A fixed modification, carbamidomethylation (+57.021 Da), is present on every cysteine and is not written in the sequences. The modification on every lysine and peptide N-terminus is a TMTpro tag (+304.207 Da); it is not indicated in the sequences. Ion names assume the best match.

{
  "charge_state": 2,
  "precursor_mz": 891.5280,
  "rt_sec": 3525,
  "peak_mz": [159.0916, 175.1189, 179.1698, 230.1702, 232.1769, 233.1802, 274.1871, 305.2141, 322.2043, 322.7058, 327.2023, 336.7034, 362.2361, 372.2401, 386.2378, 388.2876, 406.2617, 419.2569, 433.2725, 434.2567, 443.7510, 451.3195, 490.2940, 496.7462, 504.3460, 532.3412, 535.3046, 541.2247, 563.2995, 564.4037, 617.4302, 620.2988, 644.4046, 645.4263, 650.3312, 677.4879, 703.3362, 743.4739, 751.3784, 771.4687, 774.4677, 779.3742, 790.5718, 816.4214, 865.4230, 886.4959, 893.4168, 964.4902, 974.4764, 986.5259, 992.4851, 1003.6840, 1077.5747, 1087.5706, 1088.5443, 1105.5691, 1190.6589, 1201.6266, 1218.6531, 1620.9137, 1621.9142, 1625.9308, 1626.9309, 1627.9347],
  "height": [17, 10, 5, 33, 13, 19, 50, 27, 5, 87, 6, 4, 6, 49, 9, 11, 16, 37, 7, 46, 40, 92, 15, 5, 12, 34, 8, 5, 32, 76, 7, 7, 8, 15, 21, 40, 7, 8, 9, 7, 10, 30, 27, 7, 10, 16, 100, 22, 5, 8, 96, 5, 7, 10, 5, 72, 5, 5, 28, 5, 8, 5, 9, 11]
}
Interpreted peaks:
451.3195: y1 +K
564.4037: y2 +L
677.4879: y3 +I
790.5718: y4 +L
1003.6840: y6 +NV
434.2567: b1 +E
563.2995: b2 +E
650.3312: b3 +S
779.3742: b4 +E
893.4168: b5 +N
992.4851: b6 +V
1105.5691: b7 +L
1218.6531: b8 +I
974.4764: b6-H2O
1088.5443: b7-NH3
1201.6266: b8-NH3
406.2617: a1
535.3046: a2
751.3784: a4
865.4230: a5
964.4902: a6
1077.5747: a7
1190.6589: a8
327.2023: NVL internal
305.2141: intact tag
Candidates:
1) EESENVLILK | 0.99
Formula: C67[13C]14H138N14[15N]4O25
Error: -1.0 ppm
Matched intensity: 56%
Bonds covered: 9 of 9
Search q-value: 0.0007
Measured neutral mass: 1781.041 Da

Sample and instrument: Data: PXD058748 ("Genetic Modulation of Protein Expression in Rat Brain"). The analysed material came from Rattus norvegicus. Sample conditions: material: whole brain. The digest was prepared with trypsin. Precursors were fragmented using HCD; instrument: Orbitrap Fusion.